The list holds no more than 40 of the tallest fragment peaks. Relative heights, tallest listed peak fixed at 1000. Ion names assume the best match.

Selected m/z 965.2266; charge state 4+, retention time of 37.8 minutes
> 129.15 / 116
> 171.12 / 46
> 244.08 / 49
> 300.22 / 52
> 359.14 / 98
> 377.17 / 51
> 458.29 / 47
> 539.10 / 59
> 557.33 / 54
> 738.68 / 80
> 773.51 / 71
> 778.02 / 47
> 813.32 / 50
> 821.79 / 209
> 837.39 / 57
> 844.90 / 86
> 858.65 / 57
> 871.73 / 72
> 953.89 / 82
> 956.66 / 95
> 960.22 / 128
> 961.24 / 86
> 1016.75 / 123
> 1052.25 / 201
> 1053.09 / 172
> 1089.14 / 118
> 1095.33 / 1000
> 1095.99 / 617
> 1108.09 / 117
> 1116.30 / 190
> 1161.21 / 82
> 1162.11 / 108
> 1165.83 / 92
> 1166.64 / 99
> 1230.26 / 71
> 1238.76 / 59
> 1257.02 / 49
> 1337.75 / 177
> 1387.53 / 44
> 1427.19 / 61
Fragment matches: 773.51: y14++, 1016.75: y19++, 1052.25: y20++ +A, 1116.30: y21++ +Q, 1165.83: y22++ +V, 1230.26: y23++ +E, 1337.75: y26++ +GSA, 1387.53: y27++ +V, 1095.33: y32+++, 1161.21: y34+++ +PT, 377.17: b4+, 129.15: y1-H2O+, 171.12: b2-H2O+, 359.14: b4-H2O+, 557.33: b6-H2O+, 1166.64: b12-H2O+
Likeliest peptide: TSSTPTPPQSTVGSAEVQANGESVHHVTVVVRPDDGSK
Estimated probability: 0.90
Molecular formula: C161H261N49O61 | Error: -1.4 ppm | Explained intensity: 50% | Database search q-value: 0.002

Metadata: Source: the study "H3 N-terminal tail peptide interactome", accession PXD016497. Biological source: Xenopus laevis. Experimental condition: material: egg extract; extract: biotinylated H3.3 N-terminal tail peptide pull-down, streptavidin beads. The digestion used trypsin. Recorded with HCD fragmentation (instrument: Orbitrap Fusion). Fragment tolerance: 0.5 m/z.